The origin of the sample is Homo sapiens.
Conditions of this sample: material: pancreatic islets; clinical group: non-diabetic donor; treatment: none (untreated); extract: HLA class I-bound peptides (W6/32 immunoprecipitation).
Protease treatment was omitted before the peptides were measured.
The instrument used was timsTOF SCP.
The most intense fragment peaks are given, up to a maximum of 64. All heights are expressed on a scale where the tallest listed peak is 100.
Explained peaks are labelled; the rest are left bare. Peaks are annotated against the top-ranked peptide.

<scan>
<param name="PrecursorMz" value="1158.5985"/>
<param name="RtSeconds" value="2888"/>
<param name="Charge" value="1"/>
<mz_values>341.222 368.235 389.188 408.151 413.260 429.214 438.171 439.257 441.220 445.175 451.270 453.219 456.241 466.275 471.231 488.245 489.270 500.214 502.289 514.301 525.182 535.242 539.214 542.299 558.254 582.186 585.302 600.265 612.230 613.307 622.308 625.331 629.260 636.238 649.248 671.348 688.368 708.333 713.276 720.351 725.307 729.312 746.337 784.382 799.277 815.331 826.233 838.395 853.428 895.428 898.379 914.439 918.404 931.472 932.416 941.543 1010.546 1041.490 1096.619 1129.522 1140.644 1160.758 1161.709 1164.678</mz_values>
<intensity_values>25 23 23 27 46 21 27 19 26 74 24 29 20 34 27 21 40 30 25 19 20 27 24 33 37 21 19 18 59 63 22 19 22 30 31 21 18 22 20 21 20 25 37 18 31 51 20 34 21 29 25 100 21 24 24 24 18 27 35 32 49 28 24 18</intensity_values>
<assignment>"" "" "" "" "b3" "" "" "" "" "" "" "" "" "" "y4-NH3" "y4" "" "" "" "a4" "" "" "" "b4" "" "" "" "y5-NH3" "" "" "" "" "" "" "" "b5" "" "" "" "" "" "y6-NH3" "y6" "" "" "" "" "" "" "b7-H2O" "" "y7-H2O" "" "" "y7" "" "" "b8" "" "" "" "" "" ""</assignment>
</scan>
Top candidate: ILWEEQNQV [0.99]
PTMs: none | Calculated monoisotopic mass: 1157.5717 Da | Error: +16.9 ppm | Explained intensity: 23% | Protein: Mitogen-activated protein kinase kinase kinase 15 (MAP3K15, Q6ZN16)